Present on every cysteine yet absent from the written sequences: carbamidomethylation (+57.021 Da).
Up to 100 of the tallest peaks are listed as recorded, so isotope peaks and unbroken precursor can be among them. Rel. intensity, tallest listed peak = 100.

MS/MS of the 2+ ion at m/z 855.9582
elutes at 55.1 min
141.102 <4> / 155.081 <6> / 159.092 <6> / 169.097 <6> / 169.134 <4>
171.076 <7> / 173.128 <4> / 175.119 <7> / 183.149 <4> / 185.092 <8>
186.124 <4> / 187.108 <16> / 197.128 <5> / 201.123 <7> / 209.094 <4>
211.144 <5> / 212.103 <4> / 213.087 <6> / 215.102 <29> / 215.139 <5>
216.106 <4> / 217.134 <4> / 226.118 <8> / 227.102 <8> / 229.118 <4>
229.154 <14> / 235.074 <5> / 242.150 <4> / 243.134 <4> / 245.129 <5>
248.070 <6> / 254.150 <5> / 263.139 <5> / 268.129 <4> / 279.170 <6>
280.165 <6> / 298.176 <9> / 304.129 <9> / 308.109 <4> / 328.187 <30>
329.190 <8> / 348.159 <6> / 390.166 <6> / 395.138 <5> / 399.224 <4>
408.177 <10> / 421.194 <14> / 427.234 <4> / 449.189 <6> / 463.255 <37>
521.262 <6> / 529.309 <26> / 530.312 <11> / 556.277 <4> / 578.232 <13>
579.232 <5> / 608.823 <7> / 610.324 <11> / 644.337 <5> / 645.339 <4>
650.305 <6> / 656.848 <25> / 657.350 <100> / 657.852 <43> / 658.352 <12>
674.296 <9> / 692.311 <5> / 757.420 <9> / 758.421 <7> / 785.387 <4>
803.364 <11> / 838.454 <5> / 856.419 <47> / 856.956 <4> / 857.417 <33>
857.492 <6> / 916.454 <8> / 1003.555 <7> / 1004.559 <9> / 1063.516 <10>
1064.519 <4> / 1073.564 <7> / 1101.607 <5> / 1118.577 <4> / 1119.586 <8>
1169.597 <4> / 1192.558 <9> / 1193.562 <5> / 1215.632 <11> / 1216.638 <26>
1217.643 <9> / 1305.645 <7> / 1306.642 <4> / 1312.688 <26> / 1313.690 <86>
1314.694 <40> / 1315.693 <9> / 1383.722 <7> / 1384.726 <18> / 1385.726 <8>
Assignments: 328.187 is b3; 215.102 is b2; 529.309 is y5; 1312.688 is y12; 656.848 is y12++; 187.108 is a2; 530.312 is y5 isotope; 1215.632 is y11; 298.176 is SPI internal; 757.420 is y7; 1004.559 is y9 isotope; 329.190 is b3 isotope; 1003.555 is y9; 175.119 is y1; 1383.722 is y13; 758.421 is y7 isotope; 280.165 is SPI-H2O internal; 644.337 is y6; 399.224 is b4; 1118.577 is y10; 216.106 is b2 isotope; 556.277 is PPDFV internal
Match: DVIAPPDFVLDSPIGR (secure)
Molecular formula: C78H123N19O24
Calculated mass: 1709.8988 Da
Share of listed intensity explained: 23%
Bonds covered: 10 of 15
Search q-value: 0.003
Protein match: Peroxisomal acyl-coenzyme A oxidase 3 (ACOX3, O15254)
Species: Homo sapiens
Observed mass: 1709.902 Da
Order not shown by the fragments: D1-V2, F8-V9, S12-G15

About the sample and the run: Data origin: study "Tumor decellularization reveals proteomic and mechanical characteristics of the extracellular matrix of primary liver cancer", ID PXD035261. Species of origin: Homo sapiens. Protease used: trypsin. MS instrument: Orbitrap Fusion Lumos | fragmentation: HCD.